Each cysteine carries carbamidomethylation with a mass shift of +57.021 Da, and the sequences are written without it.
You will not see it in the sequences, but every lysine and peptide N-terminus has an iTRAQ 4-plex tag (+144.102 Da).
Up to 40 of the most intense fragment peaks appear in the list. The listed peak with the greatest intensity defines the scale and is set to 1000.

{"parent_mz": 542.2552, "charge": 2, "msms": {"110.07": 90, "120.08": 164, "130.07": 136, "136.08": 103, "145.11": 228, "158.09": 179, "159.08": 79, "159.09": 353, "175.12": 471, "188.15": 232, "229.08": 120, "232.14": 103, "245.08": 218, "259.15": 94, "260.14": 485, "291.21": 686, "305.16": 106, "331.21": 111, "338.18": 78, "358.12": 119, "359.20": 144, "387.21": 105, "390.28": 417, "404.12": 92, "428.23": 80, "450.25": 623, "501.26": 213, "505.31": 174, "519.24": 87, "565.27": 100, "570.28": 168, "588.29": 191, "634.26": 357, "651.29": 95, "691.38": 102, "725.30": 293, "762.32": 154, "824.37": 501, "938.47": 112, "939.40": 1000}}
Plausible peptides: {"DVCDQFR": "99%"}
Modified residues: only the fixed ones; Formula: C42[13C]3H70N13[15N]O15S; Explained intensity: 46%; Backbone bonds with an ion: 6 of 6; Protein's organism: Mus musculus; Observed mass: 1082.496 Da; Residues whose order the peaks leave open: none
Peak labels: 450.25 is y3+, 824.37 is y6+, 260.14 is b1+, 175.12 is y1+, 634.26 is b4+, 725.30 is y5+, 145.11 is intact tag, 158.09 is y1-NH3+, 120.08 is immonium F, 762.32 is b5+, 359.20 is b2+, 331.21 is a2+, 305.16 is y2-NH3+, 232.14 is a1+, 565.27 is y4+, 404.12 is int. CDQ, 519.24 is b3+

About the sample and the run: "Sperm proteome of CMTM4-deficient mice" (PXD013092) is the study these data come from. organism=Mus musculus. The sample: material: sperm; itraq mix: Cmtm4 knockout and wild type. The proteins were cleaved with trypsin. Which instrument? Q Exactive.